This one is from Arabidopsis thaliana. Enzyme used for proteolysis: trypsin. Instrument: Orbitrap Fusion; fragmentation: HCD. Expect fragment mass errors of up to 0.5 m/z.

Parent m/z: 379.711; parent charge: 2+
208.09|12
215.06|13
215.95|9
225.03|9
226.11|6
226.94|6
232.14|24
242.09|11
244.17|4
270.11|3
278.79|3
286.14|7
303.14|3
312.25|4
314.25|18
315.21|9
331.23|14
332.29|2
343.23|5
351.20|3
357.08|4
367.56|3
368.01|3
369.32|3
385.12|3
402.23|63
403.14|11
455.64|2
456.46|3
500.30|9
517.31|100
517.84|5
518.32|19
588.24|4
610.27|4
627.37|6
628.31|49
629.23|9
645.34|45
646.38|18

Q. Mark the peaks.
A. y(2) +GR = 232.14; y(3) +V = 331.23; y(4) +A = 402.23; y(5) +D = 517.31; y(6) +Q = 645.34; b(2) +LQ = 242.09; y(2)-NH3 = 215.06; y(4)-NH3 = 385.12; y(5)-NH3 = 500.30; y(6)-H2O = 627.37; y(6)-NH3 = 628.31; b(2)-NH3 = 225.03; y(3)-NH3 or y(6)-H2O(2+) = 314.25; y(4) isotope = 403.14; y(6)-NH3 isotope = 629.23; y(6) isotope = 646.38

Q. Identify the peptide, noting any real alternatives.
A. LQDAVGR
Conf.: high

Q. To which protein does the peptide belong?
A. DENN domain and WD repeat-containing protein SCD1 (SCD1, Q8RXA7), residues 444 to 450 (not unique: other genes encoding it, 1).

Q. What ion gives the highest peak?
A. The peak at m/z 517.31 is y(5): the last 5 residues (DAVGR), charge 1+.

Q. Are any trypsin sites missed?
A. Zero missed sites.